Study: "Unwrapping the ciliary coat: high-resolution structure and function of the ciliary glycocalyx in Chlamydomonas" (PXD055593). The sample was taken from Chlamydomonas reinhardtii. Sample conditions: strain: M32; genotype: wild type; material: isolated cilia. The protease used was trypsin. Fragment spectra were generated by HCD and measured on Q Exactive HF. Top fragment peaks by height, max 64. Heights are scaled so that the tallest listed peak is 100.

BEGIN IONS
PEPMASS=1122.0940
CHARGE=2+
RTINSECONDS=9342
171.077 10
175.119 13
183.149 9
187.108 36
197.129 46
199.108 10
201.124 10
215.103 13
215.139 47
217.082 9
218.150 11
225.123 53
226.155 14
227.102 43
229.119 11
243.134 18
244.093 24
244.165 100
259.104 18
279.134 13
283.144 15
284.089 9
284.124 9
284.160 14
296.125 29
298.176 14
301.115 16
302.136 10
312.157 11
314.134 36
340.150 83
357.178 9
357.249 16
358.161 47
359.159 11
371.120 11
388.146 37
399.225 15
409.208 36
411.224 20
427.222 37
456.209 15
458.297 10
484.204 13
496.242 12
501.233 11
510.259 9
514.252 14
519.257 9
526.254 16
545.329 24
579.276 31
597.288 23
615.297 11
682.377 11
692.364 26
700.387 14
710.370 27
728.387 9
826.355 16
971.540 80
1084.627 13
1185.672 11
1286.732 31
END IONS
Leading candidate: ELDVSGNEITTLPESLSTLPK
Probability correct: 0.99
Competing matches: none
Modified residues: none | Chemical formula: C97H163N23O37 | Calculated mass: 2242.1580 Da | Precursor error: +6.9 ppm | Measured neutral mass: 2242.173 Da | Order taken from the database: E1-L2, V4-T10, P13-L16, P20-K21
Marked peaks: a2 = 215.14; b2-H2O = 225.12; y2-H2O = 226.16; b2 = 243.13; y2 = 244.17; internal-SGN = 259.10; internal-DVS-H2O = 284.12; internal-PES-H2O = 296.13; internal-GNE = 301.12; internal-DVS = 302.14; internal-PES = 314.13; b3-H2O = 340.15; internal-NEI = 357.18; y3 = 357.25; b3 = 358.16; internal-DVSG = 359.16; internal-SGNE = 388.15; internal-STLP = 399.23; internal-LPES = 427.22; y4 = 458.30; internal-PESLS = 514.25; b5-H2O = 526.25; y5 = 545.33; internal-PESLST = 615.30; b8-H2O = 826.36; y9 = 971.54; y10 = 1084.63; y11 = 1185.67